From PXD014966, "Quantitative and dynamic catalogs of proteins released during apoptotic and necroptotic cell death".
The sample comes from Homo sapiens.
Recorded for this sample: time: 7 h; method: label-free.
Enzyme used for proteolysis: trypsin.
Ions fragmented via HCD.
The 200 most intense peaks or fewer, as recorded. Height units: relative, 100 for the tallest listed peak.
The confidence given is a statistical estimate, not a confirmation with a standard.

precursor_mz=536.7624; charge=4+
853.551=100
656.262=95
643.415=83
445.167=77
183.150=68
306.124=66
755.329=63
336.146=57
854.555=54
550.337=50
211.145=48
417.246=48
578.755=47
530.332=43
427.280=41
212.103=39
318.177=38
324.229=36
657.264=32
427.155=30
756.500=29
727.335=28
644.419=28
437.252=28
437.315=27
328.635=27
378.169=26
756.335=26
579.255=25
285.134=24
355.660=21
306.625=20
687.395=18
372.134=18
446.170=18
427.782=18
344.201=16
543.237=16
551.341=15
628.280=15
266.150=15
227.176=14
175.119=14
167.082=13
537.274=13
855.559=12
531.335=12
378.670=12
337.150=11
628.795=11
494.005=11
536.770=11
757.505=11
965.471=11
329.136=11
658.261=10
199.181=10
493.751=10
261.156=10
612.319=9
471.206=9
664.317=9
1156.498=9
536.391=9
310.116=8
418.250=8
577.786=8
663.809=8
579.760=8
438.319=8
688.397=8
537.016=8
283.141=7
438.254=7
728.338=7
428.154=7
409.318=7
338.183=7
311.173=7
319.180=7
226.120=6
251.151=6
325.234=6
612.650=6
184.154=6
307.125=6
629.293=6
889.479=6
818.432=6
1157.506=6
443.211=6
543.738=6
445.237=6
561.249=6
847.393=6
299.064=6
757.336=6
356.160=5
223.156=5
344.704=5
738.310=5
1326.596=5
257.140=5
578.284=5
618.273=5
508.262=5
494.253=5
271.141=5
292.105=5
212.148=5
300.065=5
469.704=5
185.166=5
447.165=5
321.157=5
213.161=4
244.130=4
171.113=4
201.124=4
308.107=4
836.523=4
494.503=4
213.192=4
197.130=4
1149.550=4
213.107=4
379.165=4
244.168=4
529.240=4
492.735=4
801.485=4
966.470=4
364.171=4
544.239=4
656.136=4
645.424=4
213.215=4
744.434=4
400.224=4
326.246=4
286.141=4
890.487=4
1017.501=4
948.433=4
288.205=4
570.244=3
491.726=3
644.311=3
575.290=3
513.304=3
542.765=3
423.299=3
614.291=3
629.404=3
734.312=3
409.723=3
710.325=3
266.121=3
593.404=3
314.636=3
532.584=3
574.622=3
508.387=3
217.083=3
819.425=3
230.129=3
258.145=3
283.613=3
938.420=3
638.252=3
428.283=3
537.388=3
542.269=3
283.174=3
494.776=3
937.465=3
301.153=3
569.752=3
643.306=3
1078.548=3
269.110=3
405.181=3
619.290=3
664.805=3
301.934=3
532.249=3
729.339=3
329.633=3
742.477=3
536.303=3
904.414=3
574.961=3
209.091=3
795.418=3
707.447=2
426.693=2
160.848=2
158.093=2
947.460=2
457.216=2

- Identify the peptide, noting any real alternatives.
  1. DGHLDRDEFAVAMHLVYR	firm

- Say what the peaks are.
  y4 550.337, b10^2+ 578.755, b4^2+ 212.103, y3 437.252, b10^2+ isotope 579.255, y5 687.395, y5^2+ 344.201, b9^2+ 543.237, y4 isotope 551.341, y1 175.119, y16^4+ isotope 494.005, y16^4+ 493.751, y15^3+ 612.319, b12^2+ isotope 664.317, b10 1156.498, b3 310.116, b12^2+ 663.809, b10^2+ 2nd isotope 579.760, y5 isotope 688.397, y3 isotope 438.254, y2 338.183, y15^3+ isotope 612.650, y7 889.479, y6 818.432, b10 isotope 1157.506, b9^2+ isotope 543.738, y7^2+ 445.237, y5^2+ isotope 344.704, y16^4+ 2nd isotope 494.253, b3-H2O 292.105, b8^2+ 469.704, y2-NH3 321.157, y16^4+ 3rd isotope 494.503, b9^2+ 2nd isotope 544.239, y7 isotope 890.487, b10-NH3^2+ 570.244, y6^2+ 409.723, y14^3+ 574.622, y8^2+ 494.776, b10-H2O^2+ 569.752, b7^2+ 405.181, b11-H2O^2+ 619.290, y14^3+ isotope 574.961, y1-NH3 158.093